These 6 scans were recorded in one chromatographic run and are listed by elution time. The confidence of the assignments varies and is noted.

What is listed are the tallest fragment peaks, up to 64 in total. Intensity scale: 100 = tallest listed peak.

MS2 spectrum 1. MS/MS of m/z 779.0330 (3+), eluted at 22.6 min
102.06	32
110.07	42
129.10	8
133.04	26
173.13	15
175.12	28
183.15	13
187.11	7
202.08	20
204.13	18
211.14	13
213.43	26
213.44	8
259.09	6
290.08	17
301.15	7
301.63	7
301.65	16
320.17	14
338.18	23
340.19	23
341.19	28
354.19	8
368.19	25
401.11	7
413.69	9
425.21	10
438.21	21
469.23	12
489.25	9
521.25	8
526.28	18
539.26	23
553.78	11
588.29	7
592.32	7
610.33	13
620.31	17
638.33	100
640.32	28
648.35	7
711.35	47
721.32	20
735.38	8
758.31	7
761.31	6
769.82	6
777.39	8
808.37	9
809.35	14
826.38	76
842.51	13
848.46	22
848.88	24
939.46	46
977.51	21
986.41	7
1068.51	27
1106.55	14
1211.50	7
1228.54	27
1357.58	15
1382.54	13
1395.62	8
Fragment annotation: 204.13 y2 | 341.19 y3 | 526.28 y5 | 640.32 y6 | 711.35 y7 | 826.38 y8 | 413.69 y8 2+ | 939.46 y9 | 1068.51 y10 | 1228.54 y11 | 1357.58 y12 | 848.88 y15 2+ | 338.18 b3 | 425.21 b4 | 539.26 b5 | 638.33 b6 | 735.38 b7 | 368.19 b7 2+ | 848.46 b8 | 977.51 b9 | 489.25 b9 2+ | 1106.55 b10 | 553.78 b10 2+ | 1395.62 b12 | 129.10 y1-H2O | 187.11 y2-NH3 | 808.37 y8-H2O | 809.35 y8-NH3 | 1211.50 y11-NH3 | 320.17 b3-H2O | 521.25 b5-H2O | 620.31 b6-H2O | 173.13 a2 | 610.33 a6 | 183.15 internal PL-CO | 202.08 internal SN | 211.14 internal PL | 259.09 internal EE | 290.08 internal EC[Carbamidomethyl] | 301.15 internal SNV | 340.19 internal PLE | 438.21 internal HSNV | 469.23 internal PLEE | 758.31 internal PLEEC[Carbamidomethyl]E | 102.06 immonium E | 110.07 immonium H | 133.04 immonium C(cam)
Rank 1: SIHSNVPLEEC[Carbamidomethyl]ELDANGQHGK picked at isotope +1 (confidence 99%)
Measured neutral mass: 2334.077 Da (M+1 peak)

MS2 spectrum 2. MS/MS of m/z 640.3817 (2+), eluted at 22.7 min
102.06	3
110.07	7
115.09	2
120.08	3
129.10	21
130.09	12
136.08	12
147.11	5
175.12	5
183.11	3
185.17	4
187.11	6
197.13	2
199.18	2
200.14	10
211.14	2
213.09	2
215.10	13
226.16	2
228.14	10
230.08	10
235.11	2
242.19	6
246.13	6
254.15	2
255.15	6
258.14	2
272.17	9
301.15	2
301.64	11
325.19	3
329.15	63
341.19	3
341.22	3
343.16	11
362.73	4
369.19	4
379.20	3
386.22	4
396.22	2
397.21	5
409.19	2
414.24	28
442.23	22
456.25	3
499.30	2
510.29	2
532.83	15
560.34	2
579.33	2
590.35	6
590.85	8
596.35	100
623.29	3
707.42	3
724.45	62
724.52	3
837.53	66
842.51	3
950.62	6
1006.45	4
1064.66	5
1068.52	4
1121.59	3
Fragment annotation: 175.12 y1 | 272.17 y2 | 386.22 y3 | 499.30 y4 | 596.35 y5 | 724.45 y6 | 362.73 y6 2+ | 837.53 y7 | 950.62 y8 | 1064.66 y9 | 532.83 y9 2+ | 590.35 y10 2+ | 215.10 b2 | 329.15 b3 | 442.23 b4 | 255.15 y2-NH3 | 369.19 y3-NH3 | 579.33 y5-NH3 | 707.42 y6-NH3 | 187.11 a2 | 301.15 a3 | 414.24 a4 | 200.14 internal NI-CO | 211.14 internal PI | 226.16 internal KP | 228.14 internal NI | 230.08 internal DN | 242.19 internal IK | 325.19 internal PIN | 341.22 internal NII | 343.16 internal DNI | 456.25 internal DNII | 590.85 y10 2+ iso1
Rank 1: VDNIIKPINPR picked at isotope +1 (confidence 99%)
Measured neutral mass: 1278.749 Da (M+1 peak)

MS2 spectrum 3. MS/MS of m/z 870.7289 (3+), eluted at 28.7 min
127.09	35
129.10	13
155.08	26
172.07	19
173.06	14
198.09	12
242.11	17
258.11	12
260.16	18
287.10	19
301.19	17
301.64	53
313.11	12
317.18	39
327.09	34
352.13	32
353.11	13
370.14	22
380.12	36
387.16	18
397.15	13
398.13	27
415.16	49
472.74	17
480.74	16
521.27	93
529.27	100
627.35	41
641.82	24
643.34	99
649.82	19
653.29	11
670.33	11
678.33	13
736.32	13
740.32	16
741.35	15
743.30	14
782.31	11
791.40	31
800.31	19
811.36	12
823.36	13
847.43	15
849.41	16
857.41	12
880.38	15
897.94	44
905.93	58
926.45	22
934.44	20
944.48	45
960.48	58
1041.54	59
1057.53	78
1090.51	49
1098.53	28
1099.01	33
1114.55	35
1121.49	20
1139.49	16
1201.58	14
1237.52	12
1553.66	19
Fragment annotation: 260.16 y2 | 317.18 y3 | 643.34 y7 | 847.43 y9 | 960.48 y10 | 480.74 y10 2+ | 1057.53 y11 | 529.27 y11 2+ | 1114.55 y12 | 1201.58 y13 | 649.82 y14 2+ | 678.33 y15 2+ | 857.41 y19 2+ | 905.93 y20 2+ | 934.44 y21 2+ | 172.07 b2 | 287.10 b3 | 415.16 b5 | 743.30 b9 | 800.31 b10 | 129.10 y1-H2O | 327.09 b4-NH3 | 397.15 b5-H2O | 398.13 b5-NH3 | 782.31 b10-H2O | 387.16 a5 | 127.09 internal GP-CO | 155.08 internal GP | 173.06 internal DG | 242.11 internal GAP[Oxidation] | 258.11 internal P[Oxidation]GS
Rank 1: GNDGAP[Oxidation]GSAGPP[Oxidation]GSTGPSGPP[Oxidation]GFP[Oxidation]GGVGP[Oxidation]K (confidence 65%) or GNDGAP[Oxidation]GSAGP[Oxidation]PGSTGPSGPP[Oxidation]GFP[Oxidation]GGVGP[Oxidation]K (confidence 5%)
Positional isomers that this scan does not fully resolve.
Measured neutral mass: 2609.165 Da

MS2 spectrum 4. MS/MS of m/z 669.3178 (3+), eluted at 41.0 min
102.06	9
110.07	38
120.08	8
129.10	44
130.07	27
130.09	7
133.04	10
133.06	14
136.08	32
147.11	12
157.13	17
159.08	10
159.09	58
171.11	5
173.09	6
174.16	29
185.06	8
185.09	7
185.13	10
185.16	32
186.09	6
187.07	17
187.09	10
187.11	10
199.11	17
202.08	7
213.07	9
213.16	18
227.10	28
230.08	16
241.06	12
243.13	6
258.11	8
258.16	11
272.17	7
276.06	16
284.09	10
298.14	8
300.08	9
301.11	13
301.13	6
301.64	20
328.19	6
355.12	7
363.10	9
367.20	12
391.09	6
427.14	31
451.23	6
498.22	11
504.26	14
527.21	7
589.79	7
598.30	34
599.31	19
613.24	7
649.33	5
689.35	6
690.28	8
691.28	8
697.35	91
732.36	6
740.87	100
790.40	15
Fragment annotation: 272.17 y2 | 598.30 y10 2+ | 697.35 y12 2+ | 740.87 y13 2+ | 790.40 y14 2+ | 241.06 b2 | 427.14 b3 | 613.24 b5 | 589.79 y10-NH3 2+ | 732.36 y13-NH3 2+ | 213.07 a2 | 298.14 internal PAE | 367.20 internal PTPA | 102.06 immonium E | 133.04 immonium C(cam) | 159.09 immonium W
Rank 1: C[Pyro-carbamidomethyl]PWVSPTPAENC[Carbamidomethyl]PVRPR (confidence 40%)
Measured neutral mass: 2004.932 Da

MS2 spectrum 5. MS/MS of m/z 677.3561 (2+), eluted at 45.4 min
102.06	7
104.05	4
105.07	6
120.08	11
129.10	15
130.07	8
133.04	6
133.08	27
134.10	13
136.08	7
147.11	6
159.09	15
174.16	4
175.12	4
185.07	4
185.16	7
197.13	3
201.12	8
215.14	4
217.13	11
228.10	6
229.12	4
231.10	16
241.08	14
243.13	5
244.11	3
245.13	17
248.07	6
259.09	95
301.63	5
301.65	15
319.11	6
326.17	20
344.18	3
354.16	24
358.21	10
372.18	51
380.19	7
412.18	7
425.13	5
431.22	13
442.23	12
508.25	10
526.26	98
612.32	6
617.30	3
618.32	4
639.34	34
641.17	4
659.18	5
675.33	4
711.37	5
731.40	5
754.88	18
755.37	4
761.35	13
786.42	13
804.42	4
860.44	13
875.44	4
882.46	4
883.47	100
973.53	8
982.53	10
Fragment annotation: 147.11 y1 | 526.26 y4 | 639.34 y5 | 786.42 y6 | 883.47 y7 | 442.23 y7 2+ | 982.53 y8 | 259.09 b2 | 372.18 b3 | 129.10 y1-H2O | 508.25 y4-H2O | 241.08 b2-H2O | 354.16 b3-H2O | 102.06 a1 | 231.10 a2 | 344.18 a3 | 197.13 internal VP | 215.14 internal EI-CO | 217.13 internal PF-CO | 243.13 internal EI | 245.13 internal PF | 358.21 internal PFL | 120.08 immonium F
Rank 1: EEIVPFLP[Oxidation]HEK (confidence 45%) or EEIVPFLPH[Oxidation]EK (confidence 30%)
Positional isomers that this scan does not fully resolve.
Measured neutral mass: 1352.698 Da

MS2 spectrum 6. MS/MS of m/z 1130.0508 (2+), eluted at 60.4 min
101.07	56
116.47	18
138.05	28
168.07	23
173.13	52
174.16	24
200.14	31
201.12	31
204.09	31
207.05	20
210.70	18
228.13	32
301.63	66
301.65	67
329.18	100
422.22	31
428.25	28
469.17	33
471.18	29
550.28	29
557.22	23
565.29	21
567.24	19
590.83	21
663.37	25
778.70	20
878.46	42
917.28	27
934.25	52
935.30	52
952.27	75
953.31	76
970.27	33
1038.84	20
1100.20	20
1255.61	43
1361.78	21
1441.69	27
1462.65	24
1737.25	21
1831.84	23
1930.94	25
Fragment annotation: 422.22 y4 | 550.28 y5 | 663.37 y6 | 878.46 y8 | 1255.61 y11 | 1441.69 y12 | 1831.84 y16 | 1930.94 y17 | 201.12 b2 | 329.18 b3 | 428.25 b4 | 173.13 a2 | 101.07 immonium Q
Rank 1: TVQVAN[Deamidated]GFWDYVSQLQSSTK (confidence 90%)
Measured neutral mass: 2258.087 Da

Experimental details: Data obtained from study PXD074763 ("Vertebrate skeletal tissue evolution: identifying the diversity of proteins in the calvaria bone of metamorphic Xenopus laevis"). Sample from Xenopus laevis. The sample: material: calvaria bone (frontoparietal); time: stage NF60 (metamorphic tadpole). Digested with trypsin. Setup: Q Exactive HF-X, HCD.